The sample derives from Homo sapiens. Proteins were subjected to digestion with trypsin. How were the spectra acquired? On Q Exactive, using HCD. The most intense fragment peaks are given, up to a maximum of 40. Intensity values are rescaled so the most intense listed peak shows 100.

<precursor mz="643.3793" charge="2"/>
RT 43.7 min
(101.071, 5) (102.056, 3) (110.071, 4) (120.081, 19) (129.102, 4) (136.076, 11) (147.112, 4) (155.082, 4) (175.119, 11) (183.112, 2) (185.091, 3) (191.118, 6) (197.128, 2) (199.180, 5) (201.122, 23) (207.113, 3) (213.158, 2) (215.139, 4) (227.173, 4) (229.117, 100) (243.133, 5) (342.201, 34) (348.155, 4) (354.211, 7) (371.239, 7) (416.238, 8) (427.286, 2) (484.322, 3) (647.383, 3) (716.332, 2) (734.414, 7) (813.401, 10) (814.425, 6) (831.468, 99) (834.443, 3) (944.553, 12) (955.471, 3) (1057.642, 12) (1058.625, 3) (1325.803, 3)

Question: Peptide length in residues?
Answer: 11 residues.

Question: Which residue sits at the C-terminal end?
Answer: Arginine (R).

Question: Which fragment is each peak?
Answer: 175.119 is y1, 371.239 is y3, 484.322 is y4, 647.383 is y5, 734.414 is y6, 831.468 is y7, 416.238 is y7²⁺, 944.553 is y8, 1057.642 is y9, 229.117 is b2, 342.201 is b3, 354.211 is y3-NH3, 201.122 is a2, 185.091 is internal PS, 197.128 is internal PV, 199.180 is internal IL-CO, 215.139 is internal EI-CO, 227.173 is internal IL, 243.133 is internal EI, 348.155 is internal PSY, 102.056 is E immonium, 136.076 is Y immonium

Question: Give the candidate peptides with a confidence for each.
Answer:
  VEILPSYIPVR: almost certain, 99%